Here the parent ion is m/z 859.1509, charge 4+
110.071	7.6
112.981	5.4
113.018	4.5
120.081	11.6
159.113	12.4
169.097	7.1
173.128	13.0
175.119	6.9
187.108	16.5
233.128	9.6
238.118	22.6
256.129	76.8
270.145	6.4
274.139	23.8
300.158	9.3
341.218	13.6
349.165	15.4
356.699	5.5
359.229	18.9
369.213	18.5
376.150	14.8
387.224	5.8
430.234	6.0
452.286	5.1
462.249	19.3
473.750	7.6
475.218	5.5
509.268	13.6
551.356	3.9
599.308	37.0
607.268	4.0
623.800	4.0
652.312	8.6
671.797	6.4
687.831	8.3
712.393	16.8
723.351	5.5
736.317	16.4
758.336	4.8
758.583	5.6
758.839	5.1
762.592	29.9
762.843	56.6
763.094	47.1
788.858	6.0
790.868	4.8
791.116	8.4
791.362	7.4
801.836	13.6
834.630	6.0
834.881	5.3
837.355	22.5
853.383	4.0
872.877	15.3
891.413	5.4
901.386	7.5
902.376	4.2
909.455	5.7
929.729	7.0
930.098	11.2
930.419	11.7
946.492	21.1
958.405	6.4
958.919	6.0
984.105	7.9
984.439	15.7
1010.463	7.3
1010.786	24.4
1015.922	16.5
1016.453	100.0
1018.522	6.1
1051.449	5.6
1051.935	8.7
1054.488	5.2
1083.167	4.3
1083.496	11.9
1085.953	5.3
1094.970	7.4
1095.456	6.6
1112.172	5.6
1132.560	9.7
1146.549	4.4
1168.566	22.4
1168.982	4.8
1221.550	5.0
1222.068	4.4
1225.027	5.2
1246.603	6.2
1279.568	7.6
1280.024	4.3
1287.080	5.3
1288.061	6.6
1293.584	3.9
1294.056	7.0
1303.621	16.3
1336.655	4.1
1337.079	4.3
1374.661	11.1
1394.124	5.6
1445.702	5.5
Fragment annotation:
175.119	y1 +R
349.165	y2 +C(pam)
462.249	y3 +I
599.308	y4 +H
300.158	y4 2+
712.393	y5 +L
356.699	y5 2+
430.234	y6 2+ +F
946.492	y7 +S
473.750	y7 2+
509.268	y8 2+ +A
1132.560	y9 +D
1246.603	y10 +N
623.800	y10 2+
1303.621	y11 +G
652.312	y11 2+
1374.661	y12 +A
687.831	y12 2+
1445.702	y13 +A
723.351	y13 2+
1221.550	y21 2+
1287.080	y22 2+ +M
891.413	y23 3+ +V
1394.124	y24 2+ +D
984.105	y25 3+ +Y
1016.453	y26 3+ +P
790.868	y27 4+ +L
1083.167	y28 3+ +S
1112.172	y29 3+ +S
187.108	b2 +VS
274.139	b3 +S
387.224	b4 +L
1288.061	b24 2+
169.097	b2-H2O
256.129	b3-H2O
369.213	b4-H2O
159.113	a2
359.229	a4
376.150	int PYD
475.218	int PYDV
110.071	H immonium
120.081	F immonium
791.116	y27 4+ 13C
791.362	y27 4+ 13C2
984.439	y25 3+ 13C
1083.496	y28 3+ 13C
Proposed peptides:
#1 VSSLPYDVMNHREAEEMAAGNDASFLHIC(pam)R (prob. 90%)
Modifications: propionamide on C29
Source protein: DUF1015 domain-containing protein (Amuc_0704, B2UQ06)
Residues: 20-49
Protein's organism: Akkermansia muciniphila
Measured neutral mass: 3432.574 Da
Residues whose order the peaks leave open: N10-M17

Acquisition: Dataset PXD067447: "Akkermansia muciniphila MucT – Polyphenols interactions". This one is from Akkermansia muciniphila ATCC BAA-835. Experimental condition: strain: MucT (ATCC BAA-835); material: cells; medium: basal medium; treatment: vehicle control; time: 21 h. Protease used: trypsin. Instrument: Orbitrap Exploris 480; fragmentation: HCD.